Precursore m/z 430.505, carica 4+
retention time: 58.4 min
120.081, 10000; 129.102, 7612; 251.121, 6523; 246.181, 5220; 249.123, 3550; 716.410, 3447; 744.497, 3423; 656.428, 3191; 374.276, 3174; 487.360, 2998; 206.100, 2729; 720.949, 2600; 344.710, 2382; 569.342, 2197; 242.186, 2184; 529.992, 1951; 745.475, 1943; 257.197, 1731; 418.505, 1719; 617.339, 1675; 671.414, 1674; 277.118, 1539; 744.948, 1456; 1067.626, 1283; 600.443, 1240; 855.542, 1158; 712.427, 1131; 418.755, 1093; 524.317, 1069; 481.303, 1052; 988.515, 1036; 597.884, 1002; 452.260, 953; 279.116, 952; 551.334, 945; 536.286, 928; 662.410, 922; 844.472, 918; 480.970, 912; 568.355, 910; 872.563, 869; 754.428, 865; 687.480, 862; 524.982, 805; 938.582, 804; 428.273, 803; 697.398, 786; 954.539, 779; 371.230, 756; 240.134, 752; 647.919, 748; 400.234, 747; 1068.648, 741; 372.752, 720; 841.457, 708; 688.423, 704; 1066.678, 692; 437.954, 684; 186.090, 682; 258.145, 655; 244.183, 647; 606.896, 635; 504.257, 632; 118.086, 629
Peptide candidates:
1. MFEARLVQGSILKKV (confidence 99%)
PTMs: none | Bonds covered: 11 of 14 | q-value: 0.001 | Organism: Homo sapiens | Measured neutral mass: 1717.991 Da | Order not shown by the fragments: A4-V7
Assigned peaks:
118.086 y1
120.081 Imm-F
240.134 internal GSI-18
242.186 internal LK
244.183 y4(2+)
246.181 y2
249.123 internal FE-28
251.121 a2
257.197 internal KK
258.145 internal GSI
277.118 internal FE
279.116 b2
371.230 internal GSIL
372.752 y7(2+)
374.276 y3
428.273 y8-17(2+)
437.954 y12(3+)
480.970 y13(3+)
481.303 y13(3+) iso1
487.360 y4
504.257 internal FEAR
529.992 y14(3+)
600.443 y5
647.919 y12-17(2+)
656.428 y12(2+)
687.480 y6
720.949 y13(2+)
744.497 y7
872.563 y8

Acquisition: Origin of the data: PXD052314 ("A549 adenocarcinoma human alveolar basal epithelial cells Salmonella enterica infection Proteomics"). Species listed for the study: Escherichia coli and Homo sapiens. Sample conditions: strain: A549; material: cells. The spectra come from peptides that were not subjected to protease digestion. Instrument = Orbitrap Exploris 480; fragmentation = HCD.